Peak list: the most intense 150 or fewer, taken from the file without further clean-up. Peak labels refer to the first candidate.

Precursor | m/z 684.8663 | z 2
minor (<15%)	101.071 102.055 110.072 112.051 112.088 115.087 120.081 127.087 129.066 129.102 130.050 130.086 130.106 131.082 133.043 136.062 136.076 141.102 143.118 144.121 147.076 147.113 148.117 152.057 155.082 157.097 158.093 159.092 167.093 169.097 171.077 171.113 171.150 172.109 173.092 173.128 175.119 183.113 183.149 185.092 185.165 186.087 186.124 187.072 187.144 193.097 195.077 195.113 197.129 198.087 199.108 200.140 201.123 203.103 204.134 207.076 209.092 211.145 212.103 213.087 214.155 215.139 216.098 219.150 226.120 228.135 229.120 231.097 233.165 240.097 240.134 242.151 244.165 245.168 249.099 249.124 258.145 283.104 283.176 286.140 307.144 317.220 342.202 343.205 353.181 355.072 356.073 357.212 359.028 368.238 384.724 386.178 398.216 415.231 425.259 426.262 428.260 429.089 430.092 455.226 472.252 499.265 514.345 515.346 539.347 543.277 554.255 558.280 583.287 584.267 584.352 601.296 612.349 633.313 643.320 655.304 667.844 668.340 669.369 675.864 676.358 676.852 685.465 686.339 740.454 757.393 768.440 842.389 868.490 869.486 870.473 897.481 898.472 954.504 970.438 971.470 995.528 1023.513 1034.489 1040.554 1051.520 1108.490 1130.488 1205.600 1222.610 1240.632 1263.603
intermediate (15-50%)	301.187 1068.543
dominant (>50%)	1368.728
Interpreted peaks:
mz,ion
102.06,E immonium
112.09,R-NH3 immonium
129.10,y1-H2O
130.09,y1-NH3
130.11,y1-H2O M+1
147.11,y1
148.12,y1 M+1
186.12,y2-H2O
204.13,y2
283.18,y3-H2O
286.14,int. GVE
301.19,y3
384.72,b7²⁺
386.18,b3
415.23,y4
455.23,y5-NH3
472.25,y5
499.27,b4
583.29,y6-H2O
584.27,y6-NH3
584.35,a5
601.30,y6
612.35,b5
669.37,b6
675.86,p-H2O²⁺
676.36,p-NH3²⁺
757.39,y8
768.44,b7
869.49,a8
870.47,y9
897.48,b8
954.50,b9
1040.55,a10
1051.52,b10-NH3
1068.54,b10
1205.60,b12-NH3
1222.61,b12
1368.73,p
Top hit: RGD(+57.02)IIGVEGNPGK, less likely, 35%; (+57.02)-RGDIIGVEGNPGK, less likely, 30%
Too few site-determining ions to place the modification firmly.
Precursor neutral mass: 1367.718 Da

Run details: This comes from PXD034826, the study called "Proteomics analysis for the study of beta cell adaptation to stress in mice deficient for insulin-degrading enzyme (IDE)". The biological material was derived from Mus musculus. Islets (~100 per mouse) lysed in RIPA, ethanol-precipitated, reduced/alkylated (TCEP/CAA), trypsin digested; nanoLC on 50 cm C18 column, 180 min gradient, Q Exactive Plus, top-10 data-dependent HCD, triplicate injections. The sample: strain: NOD; material: pancreatic islets. Proteins were subjected to digestion with trypsin. Note that fragments of known charge are reported as if singly charged.